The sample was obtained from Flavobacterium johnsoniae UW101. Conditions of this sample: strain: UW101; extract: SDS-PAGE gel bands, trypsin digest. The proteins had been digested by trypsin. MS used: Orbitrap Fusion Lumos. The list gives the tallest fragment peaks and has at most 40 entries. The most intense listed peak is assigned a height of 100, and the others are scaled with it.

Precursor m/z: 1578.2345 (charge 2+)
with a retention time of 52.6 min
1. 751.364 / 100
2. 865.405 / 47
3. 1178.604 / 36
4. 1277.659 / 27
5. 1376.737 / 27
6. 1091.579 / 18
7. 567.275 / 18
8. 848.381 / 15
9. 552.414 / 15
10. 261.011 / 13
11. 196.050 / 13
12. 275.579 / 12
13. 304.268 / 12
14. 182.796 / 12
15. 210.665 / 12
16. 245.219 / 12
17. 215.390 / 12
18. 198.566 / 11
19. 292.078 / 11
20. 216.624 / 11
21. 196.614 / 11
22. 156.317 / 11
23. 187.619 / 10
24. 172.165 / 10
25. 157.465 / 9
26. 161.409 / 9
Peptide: C(+57.02)MLQM(+15.99)TNYMGEGAYIVVSLINPSGAYEK
Estimated probability: 0.45
Next best: C(+57.02)MLQMTNYM(+15.99)GEGAYIVVSLINPSGAYEK (0.40)
The doubt is over which residue is modified.
Protein match: Flagellin biosynthesis protein FlgD (Fjoh_4068, A5FCJ7)
Location: 26-53
Taxon: Flavobacterium johnsoniae
Marked peaks for the first candidate: 567.28 = y5, 751.36 = y7, 865.41 = y8, 1091.58 = y10, 1178.60 = y11, 1277.66 = y12, 1376.74 = y13, 292.08 = b2, 848.38 = y8-NH3